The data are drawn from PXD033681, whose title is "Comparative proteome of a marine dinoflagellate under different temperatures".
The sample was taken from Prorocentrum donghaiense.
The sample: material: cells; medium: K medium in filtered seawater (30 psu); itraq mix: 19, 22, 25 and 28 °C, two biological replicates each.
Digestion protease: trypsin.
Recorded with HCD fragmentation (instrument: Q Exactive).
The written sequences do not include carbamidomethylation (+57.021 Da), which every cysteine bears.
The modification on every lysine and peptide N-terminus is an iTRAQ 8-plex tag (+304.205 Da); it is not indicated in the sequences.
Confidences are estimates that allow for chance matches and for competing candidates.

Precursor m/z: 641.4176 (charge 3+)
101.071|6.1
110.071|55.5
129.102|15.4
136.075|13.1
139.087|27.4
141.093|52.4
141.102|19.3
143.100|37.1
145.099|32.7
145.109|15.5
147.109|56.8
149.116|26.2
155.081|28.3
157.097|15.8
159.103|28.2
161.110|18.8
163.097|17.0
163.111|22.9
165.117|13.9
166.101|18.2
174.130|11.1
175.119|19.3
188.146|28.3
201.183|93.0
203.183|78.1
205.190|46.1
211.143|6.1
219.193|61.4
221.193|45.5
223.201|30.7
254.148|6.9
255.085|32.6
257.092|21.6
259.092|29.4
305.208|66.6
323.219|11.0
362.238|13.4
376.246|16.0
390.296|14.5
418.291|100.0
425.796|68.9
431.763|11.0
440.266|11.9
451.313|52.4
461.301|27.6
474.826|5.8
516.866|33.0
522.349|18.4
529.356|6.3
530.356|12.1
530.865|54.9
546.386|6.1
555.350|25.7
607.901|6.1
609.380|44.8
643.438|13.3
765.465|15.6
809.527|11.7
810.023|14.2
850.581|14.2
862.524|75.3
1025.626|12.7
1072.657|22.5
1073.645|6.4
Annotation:
mz,ion
254.148,int(PGV)
305.208,intact tag
390.296,a_1
418.291,b_1
425.796,b_2(2+)
431.763,y_6(2+)
451.313,y_1
522.349,y_2
530.865,b_4(2+)
607.901,b_6(2+)
609.380,y_3
643.438,int(KPL)
765.465,y_5
850.581,b_2
862.524,y_6
1072.657,y_8
Hits:
1. IKPLPGVSAK	0.90
Mods: only the fixed ones
Molecular formula: C68[13C]21H156N21[15N]3O21
Calculated mass: 1921.2492 Da
Precursor mass error: -9.5 ppm
Backbone bonds with an ion: 8 of 9
Protein match: Peridinin-chlorophyll a-binding protein (PCP, A0A2U8YM09)
Position in protein: 245-254
Cleavage: one end was not made by the enzyme